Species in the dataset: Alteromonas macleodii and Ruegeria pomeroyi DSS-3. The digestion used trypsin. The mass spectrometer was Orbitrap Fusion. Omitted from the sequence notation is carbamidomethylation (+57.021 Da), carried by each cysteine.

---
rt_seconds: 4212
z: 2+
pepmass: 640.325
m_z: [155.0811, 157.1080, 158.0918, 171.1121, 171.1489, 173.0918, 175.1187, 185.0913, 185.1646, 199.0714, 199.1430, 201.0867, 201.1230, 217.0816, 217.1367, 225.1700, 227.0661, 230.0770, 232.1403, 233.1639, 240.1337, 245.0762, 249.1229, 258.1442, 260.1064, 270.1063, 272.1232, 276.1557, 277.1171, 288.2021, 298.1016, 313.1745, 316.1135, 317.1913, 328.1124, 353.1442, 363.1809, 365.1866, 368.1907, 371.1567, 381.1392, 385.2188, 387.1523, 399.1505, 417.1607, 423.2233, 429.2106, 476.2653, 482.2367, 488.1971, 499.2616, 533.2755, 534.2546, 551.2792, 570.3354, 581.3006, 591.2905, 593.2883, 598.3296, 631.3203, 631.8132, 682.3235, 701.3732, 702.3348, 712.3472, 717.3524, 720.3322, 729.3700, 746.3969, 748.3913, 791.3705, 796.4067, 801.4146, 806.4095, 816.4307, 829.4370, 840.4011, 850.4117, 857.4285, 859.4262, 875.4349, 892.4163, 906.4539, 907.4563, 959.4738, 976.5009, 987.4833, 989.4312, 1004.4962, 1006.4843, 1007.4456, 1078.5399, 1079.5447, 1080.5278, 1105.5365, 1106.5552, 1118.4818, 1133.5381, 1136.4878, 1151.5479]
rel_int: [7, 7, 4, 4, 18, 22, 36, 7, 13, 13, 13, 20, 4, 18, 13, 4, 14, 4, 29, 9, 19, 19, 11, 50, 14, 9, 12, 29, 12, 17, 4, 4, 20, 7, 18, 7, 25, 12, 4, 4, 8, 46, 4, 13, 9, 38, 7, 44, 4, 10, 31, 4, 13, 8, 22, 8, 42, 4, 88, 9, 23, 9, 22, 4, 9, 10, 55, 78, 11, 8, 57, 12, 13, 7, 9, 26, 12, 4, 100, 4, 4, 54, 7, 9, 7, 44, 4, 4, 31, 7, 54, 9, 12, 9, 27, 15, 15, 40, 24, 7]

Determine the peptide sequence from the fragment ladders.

Precursor neutral mass is 1278.635 Da (m/z 640.325, charge state 2+).

The y ions, taken from the C-terminus, build up from water plus a proton (19.018):
y2 276.1557: +257.1379 = a gap that could be E + K, or R + T
y3 423.2233: +147.0676 = F
y4 551.2792: +128.0559 = Q
y5 682.3235: +131.0443 = M
Step from the last y ion to MH+: 597.32 = residues left unassigned

b ladder from the N-terminus, baseline proton = 1.007:
b? 385.2188: +384.2115 = residues left unassigned
b? 499.2616: +114.0428 = N
b? 598.3296: +99.0680 = V
b? 729.3700: +131.0404 = M
b? 857.4285: +128.0585 = Q
b? 1004.4962: +147.0677 = F
b? 1133.5381: +129.0419 = E
Whole peptide (MH+, less water) minus the last b ion: 128.09 = K

Putting the steps together: {384.2115}NVMQFEK. This is not a full sequence.

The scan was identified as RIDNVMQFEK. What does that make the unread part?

384.2115: RID, 384.212 by calculation
Its calculated mass is 1278.639 Da, and the precursor gives 1278.635.

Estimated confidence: 99%
Assignments: y2-H2O 258.1442, y2 276.1557, b6++ 365.1866, b3-NH3 368.1907, b3 385.2188, y3 423.2233, b4-NH3 482.2367, b4 499.2616, y4-H2O 533.2755, y4-NH3 534.2546, y4 551.2792, a5 570.3354, b5-NH3 581.3006, b5 598.3296, p-H2O++ 631.3203, p-NH3++ 631.8132, y5 682.3235, a6 701.3732, b6-NH3 712.3472, b6 729.3700, a7 829.4370, b7-NH3 840.4011, b7 857.4285, a8 976.5009, b8 1004.4962, y9-H2O 1105.5365, b9 1133.5381